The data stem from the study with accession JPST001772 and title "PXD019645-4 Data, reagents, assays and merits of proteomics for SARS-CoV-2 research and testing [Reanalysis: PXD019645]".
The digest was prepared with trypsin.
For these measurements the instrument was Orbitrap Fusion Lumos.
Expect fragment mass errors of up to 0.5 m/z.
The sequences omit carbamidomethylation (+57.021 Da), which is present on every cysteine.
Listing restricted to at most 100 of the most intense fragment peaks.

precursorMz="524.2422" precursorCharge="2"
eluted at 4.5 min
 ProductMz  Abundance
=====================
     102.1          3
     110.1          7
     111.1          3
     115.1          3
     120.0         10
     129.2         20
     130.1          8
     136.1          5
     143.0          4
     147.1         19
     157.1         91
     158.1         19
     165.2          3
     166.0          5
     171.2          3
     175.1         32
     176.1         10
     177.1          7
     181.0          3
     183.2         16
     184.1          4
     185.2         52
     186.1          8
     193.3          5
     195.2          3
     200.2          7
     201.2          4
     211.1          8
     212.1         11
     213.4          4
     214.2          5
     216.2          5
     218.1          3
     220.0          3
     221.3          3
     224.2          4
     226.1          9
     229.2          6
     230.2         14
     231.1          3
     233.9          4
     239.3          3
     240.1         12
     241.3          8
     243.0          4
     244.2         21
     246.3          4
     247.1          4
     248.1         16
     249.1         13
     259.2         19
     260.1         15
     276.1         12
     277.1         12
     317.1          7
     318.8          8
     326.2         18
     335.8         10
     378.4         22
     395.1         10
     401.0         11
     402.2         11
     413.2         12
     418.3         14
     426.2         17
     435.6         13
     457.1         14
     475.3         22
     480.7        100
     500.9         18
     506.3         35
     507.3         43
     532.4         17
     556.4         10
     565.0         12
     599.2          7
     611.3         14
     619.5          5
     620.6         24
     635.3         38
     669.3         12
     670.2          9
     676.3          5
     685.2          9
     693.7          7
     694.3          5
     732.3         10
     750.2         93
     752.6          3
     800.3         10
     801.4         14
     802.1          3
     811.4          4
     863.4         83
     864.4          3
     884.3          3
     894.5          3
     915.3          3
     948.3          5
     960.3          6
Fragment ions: 147.1 y1, 244.2 y2, 418.3 y4, 475.3 y5, 635.3 y6, 750.2 y7, 863.4 y8, 480.7 y9²⁺, 185.2 b2, 413.2 b4, 129.2 y1-H2O, 226.1 y2-H2O, 732.3 y7-H2O, 157.1 a2, 864.4 y8 isotope
Best match: SPLDCGSSPK [99%]
Molecular formula: C42H70N12O17S | Monoisotopic mass: 1046.4703 Da | Intensity explained: 42% | Cleavages seen: 8 of 9 | Order not shown by the fragments: none